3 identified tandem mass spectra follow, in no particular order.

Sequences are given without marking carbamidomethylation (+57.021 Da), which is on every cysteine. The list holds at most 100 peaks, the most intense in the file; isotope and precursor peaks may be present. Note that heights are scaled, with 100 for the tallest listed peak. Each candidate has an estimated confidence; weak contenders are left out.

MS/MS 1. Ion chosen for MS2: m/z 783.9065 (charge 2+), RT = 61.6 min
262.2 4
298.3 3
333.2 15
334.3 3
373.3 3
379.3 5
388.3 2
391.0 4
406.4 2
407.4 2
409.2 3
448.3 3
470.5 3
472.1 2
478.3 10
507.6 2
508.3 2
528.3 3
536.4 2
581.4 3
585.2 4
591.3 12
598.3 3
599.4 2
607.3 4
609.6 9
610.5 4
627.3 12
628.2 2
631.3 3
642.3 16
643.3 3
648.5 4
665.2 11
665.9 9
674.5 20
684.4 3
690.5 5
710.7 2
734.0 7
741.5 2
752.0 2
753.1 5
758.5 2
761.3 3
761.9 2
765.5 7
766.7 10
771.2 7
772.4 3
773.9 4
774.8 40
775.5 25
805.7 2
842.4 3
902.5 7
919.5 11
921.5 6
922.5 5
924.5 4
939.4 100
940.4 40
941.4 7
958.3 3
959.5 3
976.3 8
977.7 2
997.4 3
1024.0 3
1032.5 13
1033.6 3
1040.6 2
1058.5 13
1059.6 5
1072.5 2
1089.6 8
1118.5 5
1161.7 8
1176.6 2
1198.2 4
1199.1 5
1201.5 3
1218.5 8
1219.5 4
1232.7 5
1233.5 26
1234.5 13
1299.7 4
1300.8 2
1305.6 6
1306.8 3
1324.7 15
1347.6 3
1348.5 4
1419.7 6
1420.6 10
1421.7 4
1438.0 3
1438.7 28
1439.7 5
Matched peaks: 262.2 y2 | 478.3 y4 | 591.3 y5 | 631.3 b5-NH3 | 648.5 b5 | 774.8 parent-H2O^2+ | 902.5 y8-NH3 | 919.5 y8 | 1032.5 y9 | 1033.6 y9 M+1 | 1072.5 b9-NH3 | 1089.6 b9 | 1161.7 y10 | 1176.6 b10 | 1305.6 b11 | 1306.8 b11 M+1 | 1324.7 y11 | 1420.6 b12 | 1438.7 y12 | 1439.7 y12 M+1
Top hit: KNYEIQTVLSEDK
ID confidence: firm
Chemical formula: C68H111N17O25; Precursor error: +3.0 ppm; Species: Saccharomyces cerevisiae

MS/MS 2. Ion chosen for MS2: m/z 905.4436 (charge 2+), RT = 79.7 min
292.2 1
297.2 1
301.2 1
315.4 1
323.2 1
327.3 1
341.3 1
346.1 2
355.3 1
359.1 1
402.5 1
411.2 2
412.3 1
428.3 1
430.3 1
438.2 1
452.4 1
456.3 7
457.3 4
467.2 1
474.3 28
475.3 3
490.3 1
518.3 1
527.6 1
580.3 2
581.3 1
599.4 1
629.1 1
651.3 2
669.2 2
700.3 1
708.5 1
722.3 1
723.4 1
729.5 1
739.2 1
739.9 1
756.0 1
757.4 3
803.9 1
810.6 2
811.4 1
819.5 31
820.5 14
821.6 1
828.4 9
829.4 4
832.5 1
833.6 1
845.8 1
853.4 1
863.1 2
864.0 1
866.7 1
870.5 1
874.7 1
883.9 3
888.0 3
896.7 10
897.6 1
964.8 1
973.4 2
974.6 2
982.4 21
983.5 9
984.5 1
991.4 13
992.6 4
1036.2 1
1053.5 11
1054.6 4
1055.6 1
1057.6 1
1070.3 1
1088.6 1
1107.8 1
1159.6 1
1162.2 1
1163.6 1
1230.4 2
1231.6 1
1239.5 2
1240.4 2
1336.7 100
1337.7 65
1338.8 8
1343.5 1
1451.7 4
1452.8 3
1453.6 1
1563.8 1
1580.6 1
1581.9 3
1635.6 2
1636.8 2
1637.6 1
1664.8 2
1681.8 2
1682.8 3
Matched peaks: 456.3 b4-H2O | 474.3 b4 | 475.3 b4 M+1 | 580.3 y4 | 581.3 y4 M+1 | 757.4 b6 | 819.5 y7 | 820.5 y7 M+1 | 828.4 b7 | 829.4 b7 M+1 | 896.7 parent-H2O^2+ | 982.4 y8 | 983.5 y8 M+1 | 991.4 b8 | 1053.5 y9 | 1054.6 y9 M+1 | 1239.5 y10 | 1240.4 y10 M+1 | 1336.7 y11 | 1337.7 y11 M+1 | 1451.7 y12 | 1452.8 y12 M+1 | 1681.8 y14 | 1682.8 y14 M+1
Top hit: KTEDPWAYPAALYER
ID confidence: firm
Chemical formula: C84H120N20O25; Precursor error: -0.4 ppm; Species: Saccharomyces cerevisiae

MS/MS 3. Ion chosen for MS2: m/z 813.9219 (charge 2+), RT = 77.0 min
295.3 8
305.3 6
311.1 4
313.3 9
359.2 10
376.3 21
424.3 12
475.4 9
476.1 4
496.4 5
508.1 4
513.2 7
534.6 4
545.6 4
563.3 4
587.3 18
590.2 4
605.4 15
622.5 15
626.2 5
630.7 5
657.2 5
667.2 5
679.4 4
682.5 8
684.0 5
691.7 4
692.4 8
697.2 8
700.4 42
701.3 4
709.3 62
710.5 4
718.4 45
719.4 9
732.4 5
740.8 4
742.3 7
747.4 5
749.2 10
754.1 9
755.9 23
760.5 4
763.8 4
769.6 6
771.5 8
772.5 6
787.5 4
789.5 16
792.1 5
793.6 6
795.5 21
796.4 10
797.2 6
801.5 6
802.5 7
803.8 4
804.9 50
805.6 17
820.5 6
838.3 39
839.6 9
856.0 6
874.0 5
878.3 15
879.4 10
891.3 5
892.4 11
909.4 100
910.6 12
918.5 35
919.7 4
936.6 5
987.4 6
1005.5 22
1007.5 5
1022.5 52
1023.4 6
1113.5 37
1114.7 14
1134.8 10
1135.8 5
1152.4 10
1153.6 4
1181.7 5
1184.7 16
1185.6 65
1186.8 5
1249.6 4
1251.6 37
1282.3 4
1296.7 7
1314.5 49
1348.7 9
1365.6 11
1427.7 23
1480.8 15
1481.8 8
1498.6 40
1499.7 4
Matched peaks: 295.3 b3-H2O | 313.3 b3 | 359.2 y3-NH3 | 376.3 y3 | 424.3 b4-H2O | 475.4 y4 | 587.3 b5-H2O | 605.4 b5 | 622.5 y5 | 700.4 b6-H2O | 709.3 y6 | 718.4 b6 | 719.4 b6 M+1 | 771.5 b7-H2O | 789.5 b7 | 804.9 parent-H2O^2+ | 838.3 y7 | 891.3 y8-H2O | 892.4 y8-NH3 | 909.4 y8 | 918.5 b8 | 987.4 b9-H2O | 1005.5 b9 | 1022.5 y9 | 1023.4 y9 M+1 | 1185.6 y10 | 1251.6 b11 | 1314.5 y11 | 1348.7 b12-NH3 | 1365.6 b12 | 1427.7 y12 | 1480.8 b13 | 1498.6 y13 | 1499.7 y13 M+1
Top hit: KAIEYIAESFVNDK
ID confidence: firm
Chemical formula: C74H115N17O24; Precursor error: -0.5 ppm; Species: Saccharomyces cerevisiae

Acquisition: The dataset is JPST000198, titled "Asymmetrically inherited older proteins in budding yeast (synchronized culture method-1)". Species sampled: Saccharomyces cerevisiae. Recorded for this sample: material: daughter cells; treatment: alpha-factor synchronization; time: one cell cycle after G1 release; fraction: fraction 5. Proteolytic enzyme: trypsin. MS/MS acquired on LTQ Orbitrap. Fragment masses are of low resolution, good to about 0.5 m/z.